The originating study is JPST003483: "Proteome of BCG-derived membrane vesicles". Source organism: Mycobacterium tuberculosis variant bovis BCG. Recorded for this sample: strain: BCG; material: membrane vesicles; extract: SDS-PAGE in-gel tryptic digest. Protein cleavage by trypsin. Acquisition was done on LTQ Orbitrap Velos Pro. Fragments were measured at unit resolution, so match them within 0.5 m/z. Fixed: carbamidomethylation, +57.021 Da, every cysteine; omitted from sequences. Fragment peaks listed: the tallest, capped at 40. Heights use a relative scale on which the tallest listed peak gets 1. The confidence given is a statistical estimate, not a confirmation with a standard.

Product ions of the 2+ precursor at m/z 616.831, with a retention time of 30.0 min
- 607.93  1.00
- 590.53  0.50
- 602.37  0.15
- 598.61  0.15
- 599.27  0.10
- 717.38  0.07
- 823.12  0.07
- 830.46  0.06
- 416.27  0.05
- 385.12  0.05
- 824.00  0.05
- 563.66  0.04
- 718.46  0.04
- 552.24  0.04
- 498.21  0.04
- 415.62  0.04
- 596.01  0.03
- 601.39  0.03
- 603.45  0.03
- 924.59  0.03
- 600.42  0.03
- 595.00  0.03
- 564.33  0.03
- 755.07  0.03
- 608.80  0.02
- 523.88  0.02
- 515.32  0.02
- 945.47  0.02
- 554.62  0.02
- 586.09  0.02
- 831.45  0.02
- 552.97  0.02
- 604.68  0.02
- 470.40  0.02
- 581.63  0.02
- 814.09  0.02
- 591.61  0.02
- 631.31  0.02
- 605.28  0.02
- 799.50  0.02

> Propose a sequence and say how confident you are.
EGTDLDSVLKR 99%

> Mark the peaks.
{"385.12": "b4-H2O", "416.27": "y3", "498.21": "b5-H2O", "515.32": "y4", "523.88": "y9++", "552.24": "y10++", "602.37": "y5", "603.45": "y5 M+1", "607.93": "p-H2O++", "631.31": "b6", "717.38": "y6", "718.46": "y6 M+1", "830.46": "y7", "831.45": "y7 M+1", "945.47": "y8"}